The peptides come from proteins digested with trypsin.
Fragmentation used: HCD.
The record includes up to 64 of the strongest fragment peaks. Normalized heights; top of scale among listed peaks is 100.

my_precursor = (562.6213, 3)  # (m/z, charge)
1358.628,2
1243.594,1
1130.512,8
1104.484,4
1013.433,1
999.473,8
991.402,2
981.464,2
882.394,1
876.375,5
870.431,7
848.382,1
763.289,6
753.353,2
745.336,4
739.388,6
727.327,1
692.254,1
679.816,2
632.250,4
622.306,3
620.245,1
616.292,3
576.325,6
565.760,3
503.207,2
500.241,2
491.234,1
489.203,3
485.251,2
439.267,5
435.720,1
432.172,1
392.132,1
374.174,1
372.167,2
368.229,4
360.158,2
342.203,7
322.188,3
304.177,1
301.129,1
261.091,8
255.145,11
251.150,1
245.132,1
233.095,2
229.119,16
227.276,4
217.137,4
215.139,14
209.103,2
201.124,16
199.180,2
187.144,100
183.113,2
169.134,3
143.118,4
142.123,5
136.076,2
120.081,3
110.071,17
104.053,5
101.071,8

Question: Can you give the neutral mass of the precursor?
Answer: 1684.842 Da, which is the difference m/z − 1.00728 multiplied by 3.

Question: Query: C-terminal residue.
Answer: Residue: valine (V).

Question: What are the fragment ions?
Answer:
M immonium 104.053
H immonium 110.071
Y immonium 136.076
a_2 187.144
internal-ID-CO 201.124
internal-HA 209.103
b_2 215.139
internal-IM-CO 217.137
internal-ID 229.119
internal-ME-CO 233.095
internal-IM 245.132
internal-LH 251.150
y_2 255.145
internal-ME 261.091
internal-YH 301.129
internal-HAL 322.188
internal-IID 342.203
internal-DIM 360.158
y_3 368.229
internal-YHA 372.167
internal-IME 374.174
internal-MEM 392.132
internal-MYH 432.172
y_7++ 435.720
y_4 439.267
internal-YHAL 485.251
internal-DIME 489.203
y_8-H2O++ 491.234
y_8++ 500.241
internal-MYHA 503.207
y_9++ 565.760
y_5 576.325
y_10++ 622.306
y_11++ 679.816
y_6 739.388
y_7 870.431
y_8-H2O 981.464
y_8 999.473
y_9 1130.512
y_10 1243.594
y_11 1358.628

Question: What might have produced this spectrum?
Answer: TIIDIMEMYHALHV
Probability correct: 0.99

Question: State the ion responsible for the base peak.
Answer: m/z: 187.144 | Ion: a_2 | Description: the first 2 residues (TI), charge 1+, minus CO